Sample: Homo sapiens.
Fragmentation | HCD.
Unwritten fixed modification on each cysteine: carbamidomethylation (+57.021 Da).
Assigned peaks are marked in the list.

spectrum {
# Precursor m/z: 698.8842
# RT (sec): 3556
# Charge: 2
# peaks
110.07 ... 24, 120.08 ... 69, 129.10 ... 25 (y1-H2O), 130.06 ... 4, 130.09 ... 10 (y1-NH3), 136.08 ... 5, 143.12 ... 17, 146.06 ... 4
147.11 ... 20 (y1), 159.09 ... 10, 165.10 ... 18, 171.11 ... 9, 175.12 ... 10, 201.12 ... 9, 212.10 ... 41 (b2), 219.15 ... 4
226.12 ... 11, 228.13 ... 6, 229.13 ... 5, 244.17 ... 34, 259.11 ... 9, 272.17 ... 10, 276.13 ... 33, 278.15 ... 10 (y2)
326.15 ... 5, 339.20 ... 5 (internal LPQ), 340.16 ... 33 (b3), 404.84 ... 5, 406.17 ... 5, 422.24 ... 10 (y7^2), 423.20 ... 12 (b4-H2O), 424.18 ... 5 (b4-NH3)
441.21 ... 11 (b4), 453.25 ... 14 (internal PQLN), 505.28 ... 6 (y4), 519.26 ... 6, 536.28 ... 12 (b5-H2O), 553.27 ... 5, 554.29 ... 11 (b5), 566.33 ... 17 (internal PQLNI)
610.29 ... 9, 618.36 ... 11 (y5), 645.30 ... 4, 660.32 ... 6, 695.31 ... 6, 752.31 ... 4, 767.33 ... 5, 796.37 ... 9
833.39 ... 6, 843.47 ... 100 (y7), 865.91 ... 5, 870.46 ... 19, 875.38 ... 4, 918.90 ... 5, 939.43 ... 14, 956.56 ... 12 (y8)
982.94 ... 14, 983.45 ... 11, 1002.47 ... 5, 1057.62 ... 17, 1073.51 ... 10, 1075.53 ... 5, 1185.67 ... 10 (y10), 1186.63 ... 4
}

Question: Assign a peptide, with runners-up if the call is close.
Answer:
  PNQTLPQLNIMK (confidence 99%)

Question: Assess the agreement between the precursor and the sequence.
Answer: A theoretical m/z of 698.8845 puts the error at -0.4 ppm.

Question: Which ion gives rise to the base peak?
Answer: m/z 843.47 corresponds to y7, i.e. the last 7 residues (PQLNIMK), charge 1+.